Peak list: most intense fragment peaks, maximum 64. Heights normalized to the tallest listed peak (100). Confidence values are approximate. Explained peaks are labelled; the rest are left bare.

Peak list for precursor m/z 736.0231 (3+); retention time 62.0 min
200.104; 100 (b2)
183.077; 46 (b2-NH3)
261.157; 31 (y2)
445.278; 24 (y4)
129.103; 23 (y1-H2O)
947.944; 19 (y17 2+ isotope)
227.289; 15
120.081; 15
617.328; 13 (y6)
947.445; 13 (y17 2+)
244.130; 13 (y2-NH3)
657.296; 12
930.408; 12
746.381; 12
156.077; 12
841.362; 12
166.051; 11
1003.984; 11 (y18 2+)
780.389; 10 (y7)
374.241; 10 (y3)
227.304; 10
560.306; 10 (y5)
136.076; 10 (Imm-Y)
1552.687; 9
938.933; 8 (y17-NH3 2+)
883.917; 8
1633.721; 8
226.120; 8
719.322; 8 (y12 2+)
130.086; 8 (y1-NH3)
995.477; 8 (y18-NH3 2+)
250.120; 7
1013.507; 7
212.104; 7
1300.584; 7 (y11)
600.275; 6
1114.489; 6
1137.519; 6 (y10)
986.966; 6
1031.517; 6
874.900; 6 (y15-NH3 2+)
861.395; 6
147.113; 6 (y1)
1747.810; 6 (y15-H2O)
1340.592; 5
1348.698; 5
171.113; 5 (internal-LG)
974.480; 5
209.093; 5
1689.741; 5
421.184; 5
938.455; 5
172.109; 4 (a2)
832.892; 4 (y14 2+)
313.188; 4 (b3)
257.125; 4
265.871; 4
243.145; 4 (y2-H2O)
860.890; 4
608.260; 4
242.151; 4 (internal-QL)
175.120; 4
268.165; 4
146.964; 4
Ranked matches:
1. AQLGATLNHYNNEYGN[Deamidated]AINK, 0.99
Mods: deamidation on N16; Molecular formula: C95H144N28O33; Observed mass: 2205.047 Da; Order not fixed by the main ion series: A1-Q2, G4-T6, L7-N8, N11-E13

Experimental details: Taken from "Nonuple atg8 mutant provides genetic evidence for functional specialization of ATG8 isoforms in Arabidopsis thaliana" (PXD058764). Material from Arabidopsis thaliana was analysed. The sample: strain: Col-0; material: seedlings, 7-day-old; extract: streptavidin pull-down of biotinylated proteins, on-bead trypsin digest. Cleavage enzyme: trypsin. Acquisition: HCD on Orbitrap Exploris 480.